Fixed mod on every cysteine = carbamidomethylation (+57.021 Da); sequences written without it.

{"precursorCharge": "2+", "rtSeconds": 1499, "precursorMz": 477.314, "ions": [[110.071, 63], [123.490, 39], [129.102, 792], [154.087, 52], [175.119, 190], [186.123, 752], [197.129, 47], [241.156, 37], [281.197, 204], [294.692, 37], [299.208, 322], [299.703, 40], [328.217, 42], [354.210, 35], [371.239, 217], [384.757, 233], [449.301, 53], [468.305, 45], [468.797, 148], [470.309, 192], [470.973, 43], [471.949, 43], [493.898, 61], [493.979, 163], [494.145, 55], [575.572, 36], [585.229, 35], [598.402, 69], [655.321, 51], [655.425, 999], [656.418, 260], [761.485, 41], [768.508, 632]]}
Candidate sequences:
* GKIGKVPVR (99%)
PTMs: none; Elemental formula: C43H80N14O10; Monoisotopic mass: 952.6182 Da; Bond coverage: 6 of 8; Source protein: Retroviral-like aspartic protease 1 (ASPRV1, Q53RT3); Species: Homo sapiens; Measured neutral mass: 952.613 Da
Fragment assignments:
ion	m/z
y1	175.119
y3	371.239
y4	470.309
y5	598.402
y5++	299.703
y6	655.425
y6++	328.217
y7	768.508
y7++	384.757
b2	186.123
b3	299.208
y3-NH3	354.210
b3-H2O	281.197
parent-H2O++	468.305
parent-NH3++	468.797
int(VP)	197.129

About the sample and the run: Source species: Homo sapiens. Experimental condition: clinical group: acute myeloid leukemia; method: Q Exactive LC-MS/MS. Digest: trypsin. Acquired with HCD fragmentation.